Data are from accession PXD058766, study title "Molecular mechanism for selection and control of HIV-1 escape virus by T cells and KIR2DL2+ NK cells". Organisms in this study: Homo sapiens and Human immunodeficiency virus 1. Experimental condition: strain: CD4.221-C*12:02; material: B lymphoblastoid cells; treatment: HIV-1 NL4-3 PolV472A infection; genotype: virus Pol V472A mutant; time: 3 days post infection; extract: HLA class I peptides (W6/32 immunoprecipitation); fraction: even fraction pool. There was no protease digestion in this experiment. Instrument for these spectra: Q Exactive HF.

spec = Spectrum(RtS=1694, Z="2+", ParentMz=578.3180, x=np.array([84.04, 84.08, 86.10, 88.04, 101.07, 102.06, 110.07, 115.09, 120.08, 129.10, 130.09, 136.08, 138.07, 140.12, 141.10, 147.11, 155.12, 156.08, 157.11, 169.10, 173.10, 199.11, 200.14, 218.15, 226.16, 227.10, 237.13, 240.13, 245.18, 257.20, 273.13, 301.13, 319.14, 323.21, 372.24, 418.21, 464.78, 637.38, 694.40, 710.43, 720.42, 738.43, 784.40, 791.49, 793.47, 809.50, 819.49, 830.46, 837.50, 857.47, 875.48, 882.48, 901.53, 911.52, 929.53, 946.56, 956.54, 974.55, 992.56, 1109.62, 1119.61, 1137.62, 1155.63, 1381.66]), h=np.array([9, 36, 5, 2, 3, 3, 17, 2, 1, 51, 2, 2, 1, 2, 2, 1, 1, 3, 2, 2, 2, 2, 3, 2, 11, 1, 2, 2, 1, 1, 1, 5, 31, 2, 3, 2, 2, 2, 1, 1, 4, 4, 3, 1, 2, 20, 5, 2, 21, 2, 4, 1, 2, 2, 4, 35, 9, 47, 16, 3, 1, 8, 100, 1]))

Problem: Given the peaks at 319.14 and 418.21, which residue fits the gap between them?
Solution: Gap 99.07: valine (V), residue mass 99.07.

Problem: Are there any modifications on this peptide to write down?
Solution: No.

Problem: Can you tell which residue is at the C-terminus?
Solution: Tyrosine, written Y.

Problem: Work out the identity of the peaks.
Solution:
m/z 319.14: y2 +HY
m/z 418.21: y3 +V
m/z 784.40: y7
m/z 372.24: b3 +RSK
m/z 637.38: b6 +PPA
m/z 738.43: b7 +T
m/z 837.50: b8 +V
m/z 974.55: b9 +H
m/z 301.13: y2-H2O
m/z 720.42: b7-H2O
m/z 819.49: b8-H2O
m/z 956.54: b9-H2O
m/z 710.43: a7
m/z 809.50: a8
m/z 946.56: a9
m/z 1155.63: precursor
m/z 323.21: internal KPP
m/z 84.08: imm(K-NH3)
m/z 110.07: imm(H)
m/z 136.08: imm(Y)

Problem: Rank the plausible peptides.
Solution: RSKPPATVHY (0.99)

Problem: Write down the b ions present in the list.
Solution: b3, b6, b7, b8 and b9.

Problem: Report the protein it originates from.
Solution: Intraflagellar transport protein 46 homolog (IFT46, Q9NQC8, Homo sapiens), residues 191 to 200.

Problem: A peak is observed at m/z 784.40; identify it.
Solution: m/z 784.40 is due to y7, that is, the last 7 residues (PPATVHY), charge 1+.